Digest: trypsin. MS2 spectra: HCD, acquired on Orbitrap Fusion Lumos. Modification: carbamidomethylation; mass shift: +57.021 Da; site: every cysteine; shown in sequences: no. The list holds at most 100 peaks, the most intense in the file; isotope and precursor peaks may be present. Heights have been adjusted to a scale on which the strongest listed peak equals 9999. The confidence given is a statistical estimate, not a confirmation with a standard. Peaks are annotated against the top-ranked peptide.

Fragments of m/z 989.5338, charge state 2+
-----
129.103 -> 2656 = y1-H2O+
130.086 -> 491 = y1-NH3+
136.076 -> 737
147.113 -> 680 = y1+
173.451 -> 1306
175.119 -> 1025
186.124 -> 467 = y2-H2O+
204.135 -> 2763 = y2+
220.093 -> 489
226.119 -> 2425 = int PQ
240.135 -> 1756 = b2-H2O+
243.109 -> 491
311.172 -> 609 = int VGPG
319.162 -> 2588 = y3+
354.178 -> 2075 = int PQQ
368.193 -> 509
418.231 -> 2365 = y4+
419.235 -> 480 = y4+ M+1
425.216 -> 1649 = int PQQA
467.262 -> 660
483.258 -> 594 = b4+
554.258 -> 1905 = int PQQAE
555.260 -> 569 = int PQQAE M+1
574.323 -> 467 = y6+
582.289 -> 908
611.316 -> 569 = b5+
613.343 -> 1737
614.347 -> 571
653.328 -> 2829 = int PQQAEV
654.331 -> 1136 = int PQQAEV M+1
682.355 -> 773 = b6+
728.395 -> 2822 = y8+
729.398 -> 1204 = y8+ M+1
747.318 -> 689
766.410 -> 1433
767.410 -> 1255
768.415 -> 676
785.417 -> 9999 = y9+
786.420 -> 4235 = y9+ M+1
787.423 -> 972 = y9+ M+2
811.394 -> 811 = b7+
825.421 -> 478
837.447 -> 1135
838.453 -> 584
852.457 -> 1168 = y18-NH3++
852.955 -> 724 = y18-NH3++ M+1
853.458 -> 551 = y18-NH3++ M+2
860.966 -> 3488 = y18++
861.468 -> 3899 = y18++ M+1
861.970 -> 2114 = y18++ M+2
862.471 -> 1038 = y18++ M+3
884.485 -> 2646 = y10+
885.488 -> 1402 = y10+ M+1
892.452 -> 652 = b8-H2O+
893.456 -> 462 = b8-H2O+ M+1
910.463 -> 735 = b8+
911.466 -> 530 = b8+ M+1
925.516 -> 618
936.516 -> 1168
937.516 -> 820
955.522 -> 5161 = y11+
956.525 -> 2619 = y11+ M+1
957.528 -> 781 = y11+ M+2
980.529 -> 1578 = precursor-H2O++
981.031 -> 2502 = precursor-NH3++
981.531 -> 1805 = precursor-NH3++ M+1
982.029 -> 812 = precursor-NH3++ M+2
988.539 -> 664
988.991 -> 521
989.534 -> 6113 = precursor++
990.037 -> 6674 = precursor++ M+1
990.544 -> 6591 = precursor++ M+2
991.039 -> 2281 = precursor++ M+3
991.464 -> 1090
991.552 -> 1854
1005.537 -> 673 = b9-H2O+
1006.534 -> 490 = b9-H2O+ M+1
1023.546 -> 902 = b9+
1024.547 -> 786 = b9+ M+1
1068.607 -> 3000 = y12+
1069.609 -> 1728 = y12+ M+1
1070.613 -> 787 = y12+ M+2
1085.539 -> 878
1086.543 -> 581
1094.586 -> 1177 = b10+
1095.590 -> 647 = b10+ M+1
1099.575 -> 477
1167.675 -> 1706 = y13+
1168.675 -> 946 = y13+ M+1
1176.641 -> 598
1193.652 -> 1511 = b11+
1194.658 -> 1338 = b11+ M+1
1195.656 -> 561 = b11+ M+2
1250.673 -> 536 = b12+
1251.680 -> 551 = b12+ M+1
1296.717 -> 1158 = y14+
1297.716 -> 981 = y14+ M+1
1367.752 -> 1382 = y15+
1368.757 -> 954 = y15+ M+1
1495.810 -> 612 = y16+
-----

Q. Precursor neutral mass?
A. Take the m/z, subtract 1.00728, multiply what remains by 2, and you get 1977.053 Da.

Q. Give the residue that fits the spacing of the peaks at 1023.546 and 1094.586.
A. The separation is 71.040, consistent with alanine (A) at residue mass 71.037.

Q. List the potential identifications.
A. EKPQQAEVIAVGPGGVVDGK
Estimated probability: 99%
Not ruled out: none

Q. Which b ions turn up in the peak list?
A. b4, b5, b6, b7, b8, b9, b10, b11 and b12.

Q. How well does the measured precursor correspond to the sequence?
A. Expected m/z 989.5338; deviation 0.0 ppm.

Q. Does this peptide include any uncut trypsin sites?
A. No.

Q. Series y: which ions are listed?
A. y1, y2, y3, y4, y6, y8, y9, y10, y11, y12, y13, y14, y15, y16 and y18.